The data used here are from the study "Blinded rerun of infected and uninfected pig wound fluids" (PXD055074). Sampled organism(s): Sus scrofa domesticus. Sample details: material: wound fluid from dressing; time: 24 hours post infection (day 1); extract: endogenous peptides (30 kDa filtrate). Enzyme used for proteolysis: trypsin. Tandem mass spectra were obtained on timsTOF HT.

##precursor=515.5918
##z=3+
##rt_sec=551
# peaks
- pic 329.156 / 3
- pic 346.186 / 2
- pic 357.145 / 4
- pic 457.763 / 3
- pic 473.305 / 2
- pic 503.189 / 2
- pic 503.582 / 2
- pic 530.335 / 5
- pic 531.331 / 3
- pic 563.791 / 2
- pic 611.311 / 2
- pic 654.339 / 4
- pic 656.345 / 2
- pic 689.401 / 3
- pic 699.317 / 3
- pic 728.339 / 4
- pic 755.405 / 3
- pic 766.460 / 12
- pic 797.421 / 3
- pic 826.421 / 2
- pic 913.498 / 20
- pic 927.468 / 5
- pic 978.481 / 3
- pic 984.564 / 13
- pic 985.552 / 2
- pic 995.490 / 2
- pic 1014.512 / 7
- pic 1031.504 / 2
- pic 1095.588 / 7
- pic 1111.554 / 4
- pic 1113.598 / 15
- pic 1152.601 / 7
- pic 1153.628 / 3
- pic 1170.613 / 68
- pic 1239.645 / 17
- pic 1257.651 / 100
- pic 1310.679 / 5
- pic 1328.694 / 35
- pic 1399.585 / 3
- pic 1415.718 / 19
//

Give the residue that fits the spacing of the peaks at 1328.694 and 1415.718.
Subtraction gives 87.024, which matches the residue mass of serine (S) (87.032).

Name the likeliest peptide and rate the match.
- ESASGEAFHVGKTPK (prob. 0.99)

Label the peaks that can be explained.
| m/z | ion |
|---|---|
| 357.145 | b4-H2O+ |
| 473.305 | y4+ |
| 530.335 | y5+ |
| 656.345 | y13-NH3++ |
| 766.460 | y7+ |
| 984.564 | y9+ |
| 1095.588 | y10-H2O+ |
| 1113.598 | y10+ |
| 1152.601 | y11-H2O+ |
| 1170.613 | y11+ |
| 1239.645 | y12-H2O+ |
| 1257.651 | y12+ |
| 1310.679 | y13-H2O+ |
| 1328.694 | y13+ |
| 1415.718 | y14+ |

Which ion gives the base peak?
What appears at m/z 1257.651 is y12+, namely the last 12 residues (SGEAFHVGKTPK), charge 1+.

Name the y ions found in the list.
y4, y5, y7, y9, y10, y11, y12, y13 and y14.